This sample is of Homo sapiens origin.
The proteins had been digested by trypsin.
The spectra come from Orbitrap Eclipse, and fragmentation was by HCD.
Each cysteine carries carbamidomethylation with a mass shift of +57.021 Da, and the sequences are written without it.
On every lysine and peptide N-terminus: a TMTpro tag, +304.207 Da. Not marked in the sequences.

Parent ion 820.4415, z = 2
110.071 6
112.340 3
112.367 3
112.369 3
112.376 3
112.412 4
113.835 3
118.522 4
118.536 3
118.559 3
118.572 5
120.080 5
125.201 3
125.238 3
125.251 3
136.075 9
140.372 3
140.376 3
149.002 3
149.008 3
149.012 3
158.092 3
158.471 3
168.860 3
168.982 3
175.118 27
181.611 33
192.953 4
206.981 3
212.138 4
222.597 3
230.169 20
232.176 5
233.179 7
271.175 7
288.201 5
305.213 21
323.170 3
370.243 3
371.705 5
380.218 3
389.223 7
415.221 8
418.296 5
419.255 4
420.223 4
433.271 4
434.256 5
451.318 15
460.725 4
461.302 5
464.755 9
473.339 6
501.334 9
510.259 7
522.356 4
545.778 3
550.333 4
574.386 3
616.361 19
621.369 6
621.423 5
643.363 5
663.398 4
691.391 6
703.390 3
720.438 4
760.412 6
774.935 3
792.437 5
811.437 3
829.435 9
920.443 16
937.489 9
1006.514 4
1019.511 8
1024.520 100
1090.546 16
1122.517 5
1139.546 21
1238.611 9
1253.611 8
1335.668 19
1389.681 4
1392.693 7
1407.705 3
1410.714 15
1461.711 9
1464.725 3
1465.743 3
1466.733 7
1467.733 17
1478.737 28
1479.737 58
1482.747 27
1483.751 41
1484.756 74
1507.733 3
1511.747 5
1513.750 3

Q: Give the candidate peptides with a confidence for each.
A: PVDSGCVAYVLR (prob. 99%)

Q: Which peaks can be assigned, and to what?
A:
y1: 175.118
y2: 288.201
y4: 550.333
y5: 621.369
y6: 720.438
y8: 937.489
y9: 1024.520
y10: 1139.546
y11: 1238.611
b2: 501.334
b3: 616.361
b4: 703.390
b5: 760.412
b6: 920.443
b7: 1019.511
b8: 1090.546
b9: 1253.611
y1-NH3: 158.092
y2-NH3: 271.175
y3-NH3: 370.243
y9-H2O: 1006.514
y10-NH3: 1122.517
a2: 473.339
precursor-H2O^2: 811.437
Y immonium: 136.075
tag ion: 305.213

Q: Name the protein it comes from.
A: Endoplasmic reticulum transmembrane helix translocase (ATP13A1, Q9HD20), residues 405 to 416.

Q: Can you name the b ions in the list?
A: b2, b3, b4, b5, b6, b7, b8 and b9.